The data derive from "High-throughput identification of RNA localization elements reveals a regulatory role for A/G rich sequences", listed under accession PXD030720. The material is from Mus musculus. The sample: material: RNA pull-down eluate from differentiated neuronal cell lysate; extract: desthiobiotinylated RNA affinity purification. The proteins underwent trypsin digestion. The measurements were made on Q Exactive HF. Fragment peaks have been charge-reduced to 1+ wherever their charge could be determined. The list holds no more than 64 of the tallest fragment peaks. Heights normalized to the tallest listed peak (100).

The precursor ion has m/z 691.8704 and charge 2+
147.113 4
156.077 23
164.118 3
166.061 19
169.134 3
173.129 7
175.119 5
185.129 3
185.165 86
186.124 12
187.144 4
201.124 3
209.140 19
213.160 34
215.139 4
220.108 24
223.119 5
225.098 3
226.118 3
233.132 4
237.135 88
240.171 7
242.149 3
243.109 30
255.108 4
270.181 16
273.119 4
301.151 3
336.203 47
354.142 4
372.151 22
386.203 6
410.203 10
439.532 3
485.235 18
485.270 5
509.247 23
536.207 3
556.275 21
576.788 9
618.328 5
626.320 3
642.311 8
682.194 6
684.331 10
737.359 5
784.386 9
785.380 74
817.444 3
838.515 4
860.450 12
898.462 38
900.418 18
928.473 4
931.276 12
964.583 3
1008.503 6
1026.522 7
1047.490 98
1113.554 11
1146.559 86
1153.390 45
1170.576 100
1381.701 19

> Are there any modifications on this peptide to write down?
No reportable modification.

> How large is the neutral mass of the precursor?
1381.726 Da = 2 × (m/z − 1.00728).

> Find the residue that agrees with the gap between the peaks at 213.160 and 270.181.
A gap of 57.021 fits glycine (G), residue mass 57.021.

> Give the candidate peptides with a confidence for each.
LVGSQLTQALESH, probability 0.99

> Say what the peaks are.
156.077 y1 | 243.109 y2 | 372.151 y3 | 485.235 y4 | 556.275 y5 | 684.331 y6 | 785.380 y7 | 898.462 y8 | 1026.522 y9 | 1113.554 y10 | 1170.576 y11 | 213.160 b2 | 270.181 b3 | 485.270 b5 | 225.098 y2-H2O | 354.142 y3-H2O | 1008.503 y9-H2O | 576.788 y11-H2O^2+ | 626.320 y12-H2O^2+ | 185.165 a2 | 185.129 AL internal | 187.144 LT-CO internal | 215.139 LT internal | 242.149 QL internal | 255.108 GSQ-H2O internal | 273.119 GSQ internal | 301.151 TQA internal | 386.203 GSQL internal

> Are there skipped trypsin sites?
No missed sites.